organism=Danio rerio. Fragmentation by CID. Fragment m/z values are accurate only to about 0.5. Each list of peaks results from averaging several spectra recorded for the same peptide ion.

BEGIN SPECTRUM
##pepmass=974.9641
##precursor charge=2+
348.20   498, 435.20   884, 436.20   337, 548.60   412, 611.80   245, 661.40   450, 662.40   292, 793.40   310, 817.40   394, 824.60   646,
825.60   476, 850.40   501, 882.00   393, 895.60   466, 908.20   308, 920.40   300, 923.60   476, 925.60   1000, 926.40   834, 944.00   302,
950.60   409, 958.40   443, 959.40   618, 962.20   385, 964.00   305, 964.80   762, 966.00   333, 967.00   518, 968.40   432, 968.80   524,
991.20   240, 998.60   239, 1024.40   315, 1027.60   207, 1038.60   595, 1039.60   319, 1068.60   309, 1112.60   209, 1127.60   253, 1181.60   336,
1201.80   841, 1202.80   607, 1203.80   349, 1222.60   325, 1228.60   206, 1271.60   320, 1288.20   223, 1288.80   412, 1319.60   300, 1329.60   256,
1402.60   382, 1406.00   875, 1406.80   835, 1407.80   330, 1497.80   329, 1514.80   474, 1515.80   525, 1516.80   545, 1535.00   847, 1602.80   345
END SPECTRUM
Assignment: GEEVEGM(ox)YLTYLLSSNK
Confidence: 99%
PTMs: oxidation on M7
Chemical formula: C85H133N19O31S
Theoretical neutral mass: 1947.9136 Da
Marked peaks:
m/z 348.20: y3 +SNK
m/z 435.20: y4 +S
m/z 548.60: y5 +L
m/z 661.40: y6 +L
m/z 824.60: y7 +Y
m/z 925.60: y8 +T
m/z 1038.60: y9 +L
m/z 1201.80: y10 +Y
m/z 1406.00: y12 +GM(ox)
m/z 1535.00: y13 +E
m/z 817.40: y14++ +V
m/z 882.00: y15++ +E
m/z 1024.40: b9
m/z 1288.80: b11 +TY
m/z 1514.80: b13 +LL
m/z 436.20: y4 M+1
m/z 1039.60: y9 M+1
m/z 1202.80: y10 M+1
m/z 1406.80: y12 M+1
m/z 1515.80: b13 M+1